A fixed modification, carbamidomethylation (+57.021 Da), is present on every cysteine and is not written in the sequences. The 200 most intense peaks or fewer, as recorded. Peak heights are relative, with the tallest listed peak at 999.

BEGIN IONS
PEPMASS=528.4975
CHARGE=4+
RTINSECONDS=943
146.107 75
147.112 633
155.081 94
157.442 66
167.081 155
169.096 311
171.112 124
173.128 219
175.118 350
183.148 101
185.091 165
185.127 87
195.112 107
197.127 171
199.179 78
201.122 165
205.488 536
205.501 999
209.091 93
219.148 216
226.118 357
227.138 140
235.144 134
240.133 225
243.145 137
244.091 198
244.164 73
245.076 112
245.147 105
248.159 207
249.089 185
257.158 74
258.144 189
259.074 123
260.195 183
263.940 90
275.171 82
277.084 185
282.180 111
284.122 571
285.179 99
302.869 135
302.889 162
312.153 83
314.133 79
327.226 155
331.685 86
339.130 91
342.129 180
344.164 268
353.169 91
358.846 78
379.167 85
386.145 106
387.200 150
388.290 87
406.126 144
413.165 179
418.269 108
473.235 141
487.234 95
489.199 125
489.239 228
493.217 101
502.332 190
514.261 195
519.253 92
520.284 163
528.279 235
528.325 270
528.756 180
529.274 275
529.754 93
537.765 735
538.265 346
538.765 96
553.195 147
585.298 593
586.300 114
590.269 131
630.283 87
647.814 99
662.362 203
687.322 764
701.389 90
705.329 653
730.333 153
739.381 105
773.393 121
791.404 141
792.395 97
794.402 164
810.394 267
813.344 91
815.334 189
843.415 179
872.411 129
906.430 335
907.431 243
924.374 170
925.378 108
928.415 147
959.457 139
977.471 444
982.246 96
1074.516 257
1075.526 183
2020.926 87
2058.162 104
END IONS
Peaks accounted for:
| m/z | ion |
|---|---|
| 147.11 | y1 |
| 249.09 | a2 |
| 259.07 | b2-H2O |
| 260.20 | y2 |
| 277.08 | b2 |
| 282.18 | int(LPA) |
| 284.12 | int(PAD) |
| 331.69 | y5²⁺ |
| 342.13 | b3-CH4SO |
| 358.85 | y9³⁺ |
| 387.20 | y6-H2O²⁺ |
| 388.29 | y3 |
| 406.13 | b3 |
| 413.17 | int(PADE) |
| 489.20 | b4-CH4SO |
| 489.24 | y8²⁺ |
| 502.33 | y4 |
| 519.25 | int(FKDQ) |
| 537.77 | y9²⁺ |
| 538.27 | y9²⁺ 13C |
| 538.77 | y9²⁺ 13C2 |
| 553.20 | b4 |
| 585.30 | y10-H2O²⁺ |
| 662.36 | y5 |
| 773.39 | y6-H2O |
| 791.40 | y6 |
| 906.43 | y7 |
| 907.43 | y7 13C |
| 924.37 | b7 |
| 925.38 | b7 13C |
| 959.46 | y8-H2O |
| 977.47 | y8 |
| 1074.52 | y9 |
| 1075.53 | y9 13C |
Likeliest peptide: M(ox)EEFKDQLPADECNKLK, almost certain
Chemical formula: C89H143N23O32S2; Error: -4.8 ppm; Bond coverage: 13 of 16; Source protein: Stress-70 protein, mitochondrial (Hspa9, P38647); Location: 596-612; Neutral mass: 2109.961 Da; Order not shown by the fragments: M1-E2, K5-Q7

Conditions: The sample was taken from Mus musculus. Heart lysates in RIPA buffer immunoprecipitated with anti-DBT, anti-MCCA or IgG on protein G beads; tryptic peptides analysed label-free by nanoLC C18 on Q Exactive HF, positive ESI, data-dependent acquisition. The digest was prepared with trypsin. The experiment used HCD for fragmentation.